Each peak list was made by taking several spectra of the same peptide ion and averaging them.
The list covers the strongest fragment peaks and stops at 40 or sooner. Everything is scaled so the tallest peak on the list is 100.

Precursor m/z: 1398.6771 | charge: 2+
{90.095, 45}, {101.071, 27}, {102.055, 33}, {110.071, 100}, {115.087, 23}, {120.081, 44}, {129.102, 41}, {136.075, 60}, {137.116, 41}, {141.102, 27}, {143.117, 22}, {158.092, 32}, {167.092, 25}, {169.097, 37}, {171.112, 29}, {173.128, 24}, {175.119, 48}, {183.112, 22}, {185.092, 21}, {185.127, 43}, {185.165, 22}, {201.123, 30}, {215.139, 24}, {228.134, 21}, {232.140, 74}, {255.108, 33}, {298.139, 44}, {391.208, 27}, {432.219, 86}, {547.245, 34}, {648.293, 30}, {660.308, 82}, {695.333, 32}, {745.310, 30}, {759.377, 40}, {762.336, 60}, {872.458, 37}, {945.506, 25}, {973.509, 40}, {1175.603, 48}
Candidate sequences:
* AYRPGDVLTTM[Oxidation]SGQTVEVLNTDAEGR - highly likely, 90%
PTMs: oxidation on M11
Elemental formula: C116H190N34O44S
Monoisotopic mass: 2795.3396 Da
Protein: Cytosol aminopeptidase (pepA, P68767)
Residues: 331-356
Order not shown by the fragments: A1-R3, P4-D6, T10-L19, A23-E24
Fragment assignments:
{90.095, 45} ?, {101.071, 27} imm. Q, {102.055, 33} imm. E, {110.071, 100} ?, {115.087, 23} ?, {120.081, 44} ?, {129.102, 41} ?, {136.075, 60} imm. Y, {137.116, 41} ?, {141.102, 27} ?, {143.117, 22} ?, {158.092, 32} y1-NH3, {167.092, 25} ?, {169.097, 37} ?, {171.112, 29} ?, {173.128, 24} int TV-CO, {175.119, 48} y1, {183.112, 22} int TV-H2O, {185.092, 21} ?, {185.127, 43} ?, {185.165, 22} ?, {201.123, 30} int TV, {215.139, 24} int LT, {228.134, 21} int LN, {232.140, 74} y2, {255.108, 33} ?, {298.139, 44} ?, {391.208, 27} b3, {432.219, 86} y4, {547.245, 34} y5, {648.293, 30} y6, {660.308, 82} b6, {695.333, 32} ?, {745.310, 30} y7-NH3, {759.377, 40} b7, {762.336, 60} y7, {872.458, 37} b8, {945.506, 25} a9, {973.509, 40} b9, {1175.603, 48} ?

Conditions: Species of origin: Escherichia coli. The technique used to fragment the peptides was HCD.